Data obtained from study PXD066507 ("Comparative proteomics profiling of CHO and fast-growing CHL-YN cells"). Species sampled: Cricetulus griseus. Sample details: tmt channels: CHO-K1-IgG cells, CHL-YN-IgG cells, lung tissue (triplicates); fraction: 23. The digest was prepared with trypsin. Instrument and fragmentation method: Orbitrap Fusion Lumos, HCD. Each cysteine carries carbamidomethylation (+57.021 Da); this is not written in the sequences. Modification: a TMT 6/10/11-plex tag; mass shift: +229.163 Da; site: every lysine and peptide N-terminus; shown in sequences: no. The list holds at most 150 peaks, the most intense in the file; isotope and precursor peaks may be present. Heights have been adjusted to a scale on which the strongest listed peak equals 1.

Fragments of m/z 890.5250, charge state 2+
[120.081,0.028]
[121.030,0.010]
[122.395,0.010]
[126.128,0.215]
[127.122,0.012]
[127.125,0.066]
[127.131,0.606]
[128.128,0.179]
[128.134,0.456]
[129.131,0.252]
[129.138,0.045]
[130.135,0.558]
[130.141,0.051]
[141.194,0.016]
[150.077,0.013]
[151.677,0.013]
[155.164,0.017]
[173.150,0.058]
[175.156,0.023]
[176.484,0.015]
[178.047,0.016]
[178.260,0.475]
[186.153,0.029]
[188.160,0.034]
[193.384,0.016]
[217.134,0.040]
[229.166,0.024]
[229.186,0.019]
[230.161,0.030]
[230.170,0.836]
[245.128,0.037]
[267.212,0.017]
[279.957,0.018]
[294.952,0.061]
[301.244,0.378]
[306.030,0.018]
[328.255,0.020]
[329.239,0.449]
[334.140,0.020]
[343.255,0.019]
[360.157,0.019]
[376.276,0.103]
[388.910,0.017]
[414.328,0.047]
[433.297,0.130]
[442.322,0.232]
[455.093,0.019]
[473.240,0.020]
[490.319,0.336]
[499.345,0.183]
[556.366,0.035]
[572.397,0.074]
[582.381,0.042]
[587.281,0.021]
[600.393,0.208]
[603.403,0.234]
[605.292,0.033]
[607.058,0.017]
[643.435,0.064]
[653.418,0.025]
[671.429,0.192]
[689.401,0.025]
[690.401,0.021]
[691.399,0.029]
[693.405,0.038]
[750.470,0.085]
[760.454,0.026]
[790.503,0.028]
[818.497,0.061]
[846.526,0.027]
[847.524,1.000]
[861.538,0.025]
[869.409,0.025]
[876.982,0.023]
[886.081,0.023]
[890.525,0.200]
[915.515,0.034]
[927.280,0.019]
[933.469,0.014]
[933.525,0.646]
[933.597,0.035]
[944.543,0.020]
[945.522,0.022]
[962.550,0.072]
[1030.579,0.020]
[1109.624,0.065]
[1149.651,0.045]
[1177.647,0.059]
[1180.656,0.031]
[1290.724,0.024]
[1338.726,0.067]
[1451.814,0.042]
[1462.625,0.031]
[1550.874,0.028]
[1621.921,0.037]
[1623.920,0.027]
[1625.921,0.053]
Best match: VLGTAFDPFLGGK [0.99]
Formula: C79[13C]8H136N16[15N]2O21; Monoisotopic mass: 1779.0337 Da; Precursor mass error: +1.0 ppm; Matched intensity: 84%
Annotation: 376.276 (y1); 433.297 (y2); 490.319 (y3); 603.403 (y4); 750.470 (y5); 847.524 (y6); 962.550 (y7); 1109.624 (y8); 1180.656 (y9); 1338.726 (y11); 1451.814 (y12); 329.239 (b1); 442.322 (b2); 499.345 (b3); 600.393 (b4); 671.429 (b5); 818.497 (b6); 933.525 (b7); 1030.579 (b8); 1177.647 (b9); 1290.724 (b10); 944.543 (y7-18); 945.522 (y7-17); 582.381 (b4-18); 653.418 (b5-18); 915.515 (b7-18); 301.244 (a1); 414.328 (a2); 572.397 (a4); 643.435 (a5); 790.503 (a6); 1149.651 (a9); 890.525 (precursor^2); 217.134 (PF-28 internal); 245.128 (PF internal); 334.140 (AFD internal); 360.157 (FDP internal); 473.240 (DPFL internal); 120.081 (F immonium); 230.170 (intact tag); 126.128 (tag reporter); 127.122 (tag reporter); 127.125 (tag reporter); 127.131 (tag reporter); 128.128 (tag reporter); 128.134 (tag reporter); 129.131 (tag reporter); 129.138 (tag reporter); 130.135 (tag reporter); 130.141 (tag reporter)